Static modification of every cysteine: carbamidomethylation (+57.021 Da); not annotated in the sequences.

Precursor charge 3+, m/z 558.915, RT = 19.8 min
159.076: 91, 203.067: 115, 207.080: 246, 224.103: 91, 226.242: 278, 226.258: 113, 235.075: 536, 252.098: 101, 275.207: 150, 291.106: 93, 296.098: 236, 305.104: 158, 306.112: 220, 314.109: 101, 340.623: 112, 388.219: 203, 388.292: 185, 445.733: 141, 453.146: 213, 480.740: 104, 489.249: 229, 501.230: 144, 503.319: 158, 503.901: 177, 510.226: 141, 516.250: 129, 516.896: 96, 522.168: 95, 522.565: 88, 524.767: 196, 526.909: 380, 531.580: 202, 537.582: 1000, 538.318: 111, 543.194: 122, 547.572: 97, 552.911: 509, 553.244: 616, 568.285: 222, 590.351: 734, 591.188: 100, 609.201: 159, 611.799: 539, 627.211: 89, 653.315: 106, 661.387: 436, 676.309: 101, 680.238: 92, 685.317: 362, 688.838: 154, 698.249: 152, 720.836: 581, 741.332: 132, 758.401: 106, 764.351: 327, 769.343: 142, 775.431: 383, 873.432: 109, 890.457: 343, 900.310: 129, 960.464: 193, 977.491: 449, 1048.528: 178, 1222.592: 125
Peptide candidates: {"M[Oxidation]SAM[Oxidation]SSASDNASDLKK": 0.99}
Mods: oxidation on M1 and oxidation on M4; Formula: C64H111N19O29S2; Calculated mass: 1673.7237 Da; Bond coverage: 14 of 15; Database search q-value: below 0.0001; Neutral mass: 1673.723 Da
Ions assigned:
- 159.08: int(SA)
- 203.07: int(SD)
- 207.08: a2
- 235.08: b2
- 275.21: y2
- 306.11: b3
- 388.22: y7^2
- 388.29: y3
- 445.73: y8^2
- 453.15: b4
- 480.74: y9-17^2
- 489.25: y9^2
- 503.32: y4
- 516.25: y10-17^2
- 522.17: b5-18
- 524.77: y10^2
- 537.58: precursor-64^3
- 552.91: precursor-18^3
- 553.24: precursor-17^3
- 568.29: y11^2
- 590.35: y5
- 609.20: b6-18
- 611.80: y12^2
- 627.21: b6
- 653.32: y13-64^2
- 661.39: y6
- 676.31: y13-18^2
- 680.24: b7-18
- 685.32: y13^2
- 688.84: y14-64^2
- 698.25: b7
- 720.84: y14^2
- 758.40: y7-17
- 764.35: y15^2
- 775.43: y7
- 873.43: y8-17
- 890.46: y8
- 900.31: b9
- 960.46: y9-17
- 977.49: y9
- 1048.53: y10
- 1222.59: y12

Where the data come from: Sample source (organism): Arabidopsis thaliana. Recorded for this sample: strain: Col-0; genotype: wild type; material: shoot; treatment: abscisic acid (ABA); dose: 50 µM; time: 90 min; extract: phosphopeptide enrichment (HAMMOC). Enzyme: trypsin. The instrument was Q Exactive, and the fragmentation method was HCD.